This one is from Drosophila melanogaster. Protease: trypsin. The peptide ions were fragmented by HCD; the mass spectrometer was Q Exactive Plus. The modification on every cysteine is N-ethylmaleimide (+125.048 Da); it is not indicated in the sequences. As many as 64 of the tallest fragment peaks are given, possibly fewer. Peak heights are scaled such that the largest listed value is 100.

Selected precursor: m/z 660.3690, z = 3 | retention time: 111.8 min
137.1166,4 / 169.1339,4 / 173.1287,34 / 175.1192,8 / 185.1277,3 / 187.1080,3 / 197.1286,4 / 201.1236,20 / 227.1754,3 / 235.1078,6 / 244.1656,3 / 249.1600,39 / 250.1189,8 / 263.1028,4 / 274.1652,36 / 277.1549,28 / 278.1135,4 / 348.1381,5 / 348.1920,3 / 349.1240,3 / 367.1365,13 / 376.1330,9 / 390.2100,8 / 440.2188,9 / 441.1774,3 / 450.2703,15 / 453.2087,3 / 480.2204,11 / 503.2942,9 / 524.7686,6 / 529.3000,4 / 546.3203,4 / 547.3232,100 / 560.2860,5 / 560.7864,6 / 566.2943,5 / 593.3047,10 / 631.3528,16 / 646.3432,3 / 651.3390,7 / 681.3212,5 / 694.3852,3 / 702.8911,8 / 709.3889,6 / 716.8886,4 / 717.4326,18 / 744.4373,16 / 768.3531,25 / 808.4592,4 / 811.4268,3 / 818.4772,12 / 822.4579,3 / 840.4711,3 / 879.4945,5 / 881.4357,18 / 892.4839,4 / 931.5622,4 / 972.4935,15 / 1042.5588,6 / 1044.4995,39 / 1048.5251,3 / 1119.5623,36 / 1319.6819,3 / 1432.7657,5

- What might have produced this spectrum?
  DNHLLGK[Label:13C(6)15N(2)]FDLTGIPPAPR[Label:13C(6)15N(4)] - secure, 99%

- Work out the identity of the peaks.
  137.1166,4 ? / 169.1339,4 ? / 173.1287,34 ? / 175.1192,8 ? / 185.1277,3 y1+ / 187.1080,3 ? / 197.1286,4 ? / 201.1236,20 ? / 227.1754,3 ? / 235.1078,6 ? / 244.1656,3 ? / 249.1600,39 ? / 250.1189,8 ? / 263.1028,4 ? / 274.1652,36 y5++ / 277.1549,28 ? / 278.1135,4 ? / 348.1381,5 ? / 348.1920,3 ? / 349.1240,3 b3-H2O+ / 367.1365,13 b3+ / 376.1330,9 ? / 390.2100,8 ? / 440.2188,9 ? / 441.1774,3 ? / 450.2703,15 y4+ / 453.2087,3 ? / 480.2204,11 b4+ / 503.2942,9 ? / 524.7686,6 b9++ / 529.3000,4 ? / 546.3203,4 ? / 547.3232,100 y5+ / 560.2860,5 ? / 560.7864,6 ? / 566.2943,5 ? / 593.3047,10 b5+ / 631.3528,16 ? / 646.3432,3 ? / 651.3390,7 b12-H2O++ / 681.3212,5 ? / 694.3852,3 ? / 702.8911,8 ? / 709.3889,6 ? / 716.8886,4 b13++ / 717.4326,18 y7+ / 744.4373,16 ? / 768.3531,25 ? / 808.4592,4 ? / 811.4268,3 ? / 818.4772,12 y8+ / 822.4579,3 ? / 840.4711,3 ? / 879.4945,5 ? / 881.4357,18 ? / 892.4839,4 ? / 931.5622,4 y9+ / 972.4935,15 ? / 1042.5588,6 ? / 1044.4995,39 ? / 1048.5251,3 b9+ / 1119.5623,36 ? / 1319.6819,3 b12+ / 1432.7657,5 b13+

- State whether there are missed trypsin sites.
  Zero missed sites.